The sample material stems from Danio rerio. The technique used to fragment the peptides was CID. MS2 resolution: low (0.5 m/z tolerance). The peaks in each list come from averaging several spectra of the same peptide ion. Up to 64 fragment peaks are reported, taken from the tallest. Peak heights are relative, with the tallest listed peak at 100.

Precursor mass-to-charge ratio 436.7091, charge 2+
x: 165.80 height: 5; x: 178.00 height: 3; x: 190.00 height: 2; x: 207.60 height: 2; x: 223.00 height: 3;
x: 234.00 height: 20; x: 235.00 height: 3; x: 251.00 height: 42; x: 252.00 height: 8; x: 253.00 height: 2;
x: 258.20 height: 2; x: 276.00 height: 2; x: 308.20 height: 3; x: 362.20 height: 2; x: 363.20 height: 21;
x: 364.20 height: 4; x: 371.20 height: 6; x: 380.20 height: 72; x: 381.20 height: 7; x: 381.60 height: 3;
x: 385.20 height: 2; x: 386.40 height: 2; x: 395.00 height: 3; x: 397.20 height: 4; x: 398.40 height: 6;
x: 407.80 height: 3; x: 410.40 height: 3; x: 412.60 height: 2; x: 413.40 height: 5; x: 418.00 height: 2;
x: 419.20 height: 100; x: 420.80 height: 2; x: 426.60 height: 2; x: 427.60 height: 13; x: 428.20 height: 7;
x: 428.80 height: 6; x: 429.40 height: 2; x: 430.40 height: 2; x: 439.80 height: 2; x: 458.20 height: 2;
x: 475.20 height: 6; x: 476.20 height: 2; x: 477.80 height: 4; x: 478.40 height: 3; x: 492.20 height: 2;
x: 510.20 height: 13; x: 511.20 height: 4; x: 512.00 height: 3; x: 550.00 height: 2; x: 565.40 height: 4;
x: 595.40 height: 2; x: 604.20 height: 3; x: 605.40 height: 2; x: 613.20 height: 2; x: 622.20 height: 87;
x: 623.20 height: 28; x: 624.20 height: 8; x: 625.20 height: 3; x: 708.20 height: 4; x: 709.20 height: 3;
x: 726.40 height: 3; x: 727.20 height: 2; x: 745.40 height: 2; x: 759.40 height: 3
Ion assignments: 276.00 is y2 +EK, 363.20 is y3 +S, 622.20 is y6 +GSD, 759.40 is y7 +H, 380.20 is y7(2+), 251.00 is b2 +IH, 308.20 is b3 +G, 510.20 is b5 +SD, 726.40 is b7 +SE, 604.20 is y6-18, 234.00 is b2-17, 708.20 is b7-18, 427.60 is prec-18(2+), 364.20 is y3 13C, 511.20 is b5 13C, 623.20 is y6 13C
Sequences that fit:
1) IHGSDSEK [99%]
Modified residues: none | Chemical formula: C35H57N11O15 | Calculated mass: 871.4036 Da | Intensity explained: 56% | Bond coverage: 6 of 7